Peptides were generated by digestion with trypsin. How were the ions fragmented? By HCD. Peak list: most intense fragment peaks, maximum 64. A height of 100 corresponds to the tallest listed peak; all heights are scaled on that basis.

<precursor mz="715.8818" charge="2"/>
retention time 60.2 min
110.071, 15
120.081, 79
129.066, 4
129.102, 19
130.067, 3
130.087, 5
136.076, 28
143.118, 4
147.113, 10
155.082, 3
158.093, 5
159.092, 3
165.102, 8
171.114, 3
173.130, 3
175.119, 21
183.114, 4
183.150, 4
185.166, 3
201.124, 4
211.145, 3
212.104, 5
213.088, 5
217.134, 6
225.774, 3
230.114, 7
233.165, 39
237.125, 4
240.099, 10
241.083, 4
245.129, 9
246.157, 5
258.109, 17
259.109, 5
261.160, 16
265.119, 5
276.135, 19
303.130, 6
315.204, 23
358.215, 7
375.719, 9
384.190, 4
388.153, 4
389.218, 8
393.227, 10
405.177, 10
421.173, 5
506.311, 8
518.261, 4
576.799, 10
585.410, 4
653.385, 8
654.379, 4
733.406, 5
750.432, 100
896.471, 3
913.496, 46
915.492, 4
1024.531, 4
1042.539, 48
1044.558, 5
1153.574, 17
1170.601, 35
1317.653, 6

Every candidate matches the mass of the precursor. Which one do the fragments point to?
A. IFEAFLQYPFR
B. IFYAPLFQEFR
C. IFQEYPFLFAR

C.

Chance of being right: 90%
Fragment ions: 750.43: y6, 120.08: imm F, 1042.54: y8, 913.50: y7, 233.17: a2, 1170.60: y9, 136.08: imm Y, 175.12: y1, 276.14: internal FQ, 258.11: internal QE, 1153.57: y9-NH3, 261.16: b2, 240.10: internal QE-H2O, 576.80: y9-H2O++, 405.18: internal FQE, 393.23: y3, 375.72: y6++, 245.13: internal PF, 653.39: y5, 506.31: y4, 389.22: b3, 230.11: internal QE-CO, 358.22: internal PFL, 1317.65: y10, 217.13: internal PF-CO, 733.41: y6-NH3, 158.09: y1-NH3, 421.17: internal QEY, 246.16: y2, 518.26: b4, 1024.53: y8-H2O, 896.47: y7-NH3